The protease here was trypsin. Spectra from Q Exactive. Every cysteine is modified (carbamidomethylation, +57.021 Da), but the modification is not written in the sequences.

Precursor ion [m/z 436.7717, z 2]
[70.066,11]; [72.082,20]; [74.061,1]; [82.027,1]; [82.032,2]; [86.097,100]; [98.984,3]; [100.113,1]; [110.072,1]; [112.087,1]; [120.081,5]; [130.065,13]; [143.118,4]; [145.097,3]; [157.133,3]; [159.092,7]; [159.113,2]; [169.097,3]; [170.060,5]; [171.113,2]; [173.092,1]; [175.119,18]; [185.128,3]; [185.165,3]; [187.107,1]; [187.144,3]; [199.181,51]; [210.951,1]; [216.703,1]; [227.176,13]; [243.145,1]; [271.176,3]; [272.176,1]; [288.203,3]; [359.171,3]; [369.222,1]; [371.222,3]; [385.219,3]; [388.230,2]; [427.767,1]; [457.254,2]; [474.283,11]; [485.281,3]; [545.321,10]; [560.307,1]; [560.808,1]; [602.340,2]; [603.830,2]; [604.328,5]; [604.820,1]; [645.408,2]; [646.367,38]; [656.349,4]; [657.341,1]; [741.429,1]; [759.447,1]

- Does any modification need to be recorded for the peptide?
  No, none to report.

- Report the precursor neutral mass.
  Using (m/z − 1.00728) × 2, the mass is 871.529 Da.

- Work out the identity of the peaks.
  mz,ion
175.12,y1 +R
288.20,y2 +I
474.28,y3 +W
545.32,y4 +A
646.37,y5 +T
759.45,y6 +L
227.18,b2 +LL
271.18,y2-NH3
457.25,y3-NH3
371.22,y6-H2O 2+
199.18,a2
427.77,prec-H2O 2+
145.10,internal-TA-CO
173.09,internal-TA
359.17,internal-TAW
74.06,imm. T
86.10,imm. L/I
112.09,imm. R-NH3
159.09,imm. W

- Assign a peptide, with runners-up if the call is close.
  LLTAWIR (99%)

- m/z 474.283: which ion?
  The ion y3 gives the peak at m/z 474.283; it corresponds to the last 3 residues (WIR), charge 1+.

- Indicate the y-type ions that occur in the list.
  y1, y2, y3, y4, y5 and y6.

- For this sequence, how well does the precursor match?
  The calculated m/z is 436.7713, so the error is +1.0 ppm.

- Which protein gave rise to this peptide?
  ATP-dependent DNA helicase RecQ (FRAAL0737, Q0RSQ0), residues 17 to 23.